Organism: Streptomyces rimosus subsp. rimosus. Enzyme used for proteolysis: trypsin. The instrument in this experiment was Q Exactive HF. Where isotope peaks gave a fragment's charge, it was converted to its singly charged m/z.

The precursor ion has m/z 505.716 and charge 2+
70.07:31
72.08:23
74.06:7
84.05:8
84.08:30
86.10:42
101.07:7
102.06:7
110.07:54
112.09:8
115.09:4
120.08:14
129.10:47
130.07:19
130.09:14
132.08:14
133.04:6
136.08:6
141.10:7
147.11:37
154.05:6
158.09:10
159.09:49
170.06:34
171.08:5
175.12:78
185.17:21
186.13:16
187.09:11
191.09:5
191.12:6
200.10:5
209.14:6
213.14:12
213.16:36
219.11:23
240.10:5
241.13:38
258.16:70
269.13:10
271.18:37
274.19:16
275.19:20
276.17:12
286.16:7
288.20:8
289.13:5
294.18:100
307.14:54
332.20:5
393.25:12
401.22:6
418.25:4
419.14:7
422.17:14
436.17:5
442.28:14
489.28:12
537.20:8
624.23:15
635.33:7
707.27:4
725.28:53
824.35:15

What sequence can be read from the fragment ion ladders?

Taking the precursor at m/z 505.716 with its charge of 2+, we get a neutral mass of 1009.417 Da.

The y-ion series, read from the C-terminus, with a start of 19.018 (water plus a proton):
y1 147.11: +128.09 = K
y2 307.14: +160.03 = C(+57.02)
y3 422.17: +115.03 = D
y4 537.20: +115.03 = D
y5 624.23: +87.03 = S
y6 725.28: +101.05 = T
y7 824.35: +99.07 = V
Interval from the last y ion to the full peptide (MH+): 186.07 = W

It matches WVTSDDC[+57.0215]K, which is 1009.417 Da by calculation.

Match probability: 99%
Fragment matches: 258.16 is a2 | 307.14 is y2 | 725.28 is y6 | 159.09 is imm(W) | 129.10 is y1-H2O | 147.11 is y1 | 84.08 is imm(K-NH3) | 72.08 is imm(V) | 824.35 is y7 | 624.23 is y5 | 422.17 is y3 | 130.09 is y1-NH3 | 537.20 is y4 | 286.16 is b2 | 74.06 is imm(T) | 419.14 is TSDD internal | 133.04 is imm(C(cam)) | 289.13 is y2-H2O | 707.27 is y6-H2O